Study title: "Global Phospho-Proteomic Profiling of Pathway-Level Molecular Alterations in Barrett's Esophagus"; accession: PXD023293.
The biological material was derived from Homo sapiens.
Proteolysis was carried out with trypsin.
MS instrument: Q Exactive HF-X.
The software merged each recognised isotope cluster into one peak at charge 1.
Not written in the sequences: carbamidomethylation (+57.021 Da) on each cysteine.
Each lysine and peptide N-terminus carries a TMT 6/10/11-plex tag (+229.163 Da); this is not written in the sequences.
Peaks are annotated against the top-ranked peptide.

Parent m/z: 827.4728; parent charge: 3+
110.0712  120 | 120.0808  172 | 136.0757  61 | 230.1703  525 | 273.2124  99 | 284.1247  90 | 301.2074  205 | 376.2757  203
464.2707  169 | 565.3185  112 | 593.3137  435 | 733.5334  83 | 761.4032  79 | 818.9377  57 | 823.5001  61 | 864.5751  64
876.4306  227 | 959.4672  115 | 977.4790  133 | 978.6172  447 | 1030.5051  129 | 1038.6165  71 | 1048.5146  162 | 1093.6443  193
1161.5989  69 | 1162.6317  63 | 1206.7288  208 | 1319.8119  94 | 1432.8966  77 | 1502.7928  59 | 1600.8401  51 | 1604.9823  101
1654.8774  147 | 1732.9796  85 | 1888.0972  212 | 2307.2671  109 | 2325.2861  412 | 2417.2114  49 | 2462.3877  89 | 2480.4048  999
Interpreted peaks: 376.2757 y1 +K | 733.5334 y2 +K | 864.5751 y3 +M | 978.6172 y4 +N | 1093.6443 y5 +D | 1206.7288 y6 +L | 1319.8119 y7 +L | 1432.8966 y8 +L | 1604.9823 y10 +TA | 1888.0972 y13 +PAD | 301.2074 b1 +A | 464.2707 b2 +Y | 593.3137 b3 +E | 761.4032 b5 +PA | 876.4306 b6 +D | 977.4790 b7 +T | 1048.5146 b8 +A | 1161.5989 b9 +L | 1502.7928 b12 +LLD | 959.4672 b7-H2O | 1030.5051 b8-H2O | 273.2124 a1 | 565.3185 a3 | 2480.4048 precursor | 284.1247 int. PAD | 136.0757 immonium Y | 230.1703 tag ion
Assignment: AYEPADTALLLDNMKK
Assignment confidence: 0.99
PTMs: only the fixed ones
Calculated monoisotopic mass: 2479.3965 Da
Precursor error: +0.0 ppm
Matched intensity: 78%
Backbone bonds with an ion: 14 of 15
Protein: Anterior gradient protein 2 homolog (AGR2, O95994)
Residues: 151-166
Species: Homo sapiens
Observed mass: 2479.397 Da
Peptide ends: one end was not made by the enzyme
Residues whose order the peaks leave open: P4-A5